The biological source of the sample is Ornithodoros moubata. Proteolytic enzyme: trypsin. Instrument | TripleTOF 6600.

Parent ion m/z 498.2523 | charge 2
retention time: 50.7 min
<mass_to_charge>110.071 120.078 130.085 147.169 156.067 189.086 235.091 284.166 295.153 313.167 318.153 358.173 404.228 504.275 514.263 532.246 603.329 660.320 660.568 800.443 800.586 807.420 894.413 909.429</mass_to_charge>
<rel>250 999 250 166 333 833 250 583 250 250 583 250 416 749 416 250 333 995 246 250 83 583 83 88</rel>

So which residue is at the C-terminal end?
It is lysine (K).

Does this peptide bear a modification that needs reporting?
Negative.

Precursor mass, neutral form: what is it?
Neutral mass = 2 × (m/z − 1.00728) = 994.490 Da.

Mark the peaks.
284.166 [y2] | 504.275 [y4] | 603.329 [y5] | 807.420 [y7] | 894.413 [y8] | 189.086 [b2] | 130.085 [y1-NH3] | 318.153 [b3-H2O] | 110.071 [Imm-H] | 120.078 [Imm-F]

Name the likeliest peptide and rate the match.
TSFGVGYHK
Chance of being right: 99%

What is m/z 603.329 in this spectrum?
At m/z 603.329: y5, corresponding to the last 5 residues (VGYHK), charge 1+.

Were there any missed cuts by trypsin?
Count: 0.

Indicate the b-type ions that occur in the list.
b2.